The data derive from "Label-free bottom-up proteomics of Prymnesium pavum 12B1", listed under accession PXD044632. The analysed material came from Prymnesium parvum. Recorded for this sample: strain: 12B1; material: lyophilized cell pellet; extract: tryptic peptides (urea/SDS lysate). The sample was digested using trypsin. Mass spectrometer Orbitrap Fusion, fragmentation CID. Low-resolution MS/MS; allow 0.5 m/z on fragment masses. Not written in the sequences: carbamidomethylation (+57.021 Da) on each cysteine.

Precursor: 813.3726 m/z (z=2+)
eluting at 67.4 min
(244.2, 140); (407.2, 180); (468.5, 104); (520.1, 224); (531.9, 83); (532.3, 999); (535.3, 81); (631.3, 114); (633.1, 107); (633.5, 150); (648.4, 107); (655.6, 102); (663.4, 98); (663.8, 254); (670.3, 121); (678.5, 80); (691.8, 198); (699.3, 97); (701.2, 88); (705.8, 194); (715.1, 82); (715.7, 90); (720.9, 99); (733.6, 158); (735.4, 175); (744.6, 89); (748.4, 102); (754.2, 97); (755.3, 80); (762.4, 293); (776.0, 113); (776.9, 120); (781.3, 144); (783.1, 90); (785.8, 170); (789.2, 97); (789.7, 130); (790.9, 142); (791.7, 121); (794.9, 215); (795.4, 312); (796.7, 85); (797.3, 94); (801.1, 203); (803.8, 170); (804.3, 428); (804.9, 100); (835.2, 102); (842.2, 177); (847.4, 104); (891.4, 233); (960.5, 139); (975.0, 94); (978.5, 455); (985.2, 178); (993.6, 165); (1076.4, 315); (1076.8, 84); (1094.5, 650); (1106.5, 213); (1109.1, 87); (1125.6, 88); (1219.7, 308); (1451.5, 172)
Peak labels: 244.2 (b2), 407.2 (b3), 520.1 (b4), 532.3 (y4), 631.3 (b5-NH3), 633.5 (y5), 648.4 (b5), 735.4 (b6), 762.4 (y6), 804.3 (precursor-H2O++), 847.4 (b7-NH3), 891.4 (y7), 960.5 (y8-H2O), 978.5 (y8), 1094.5 (b9), 1106.5 (y9), 1219.7 (y10), 1451.5 (b12)
Best candidate: DQYLQSEETPLM[Oxidation]R (confidence 99%)
Mods: oxidation on M12; Chemical formula: C68H108N18O26S; Bonds covered: 9 of 12; Protein match: Sec16 Sec23-binding domain-containing protein (AB1Y20_015394, A0AB34K0E0); Protein's organism: Prymnesium parvum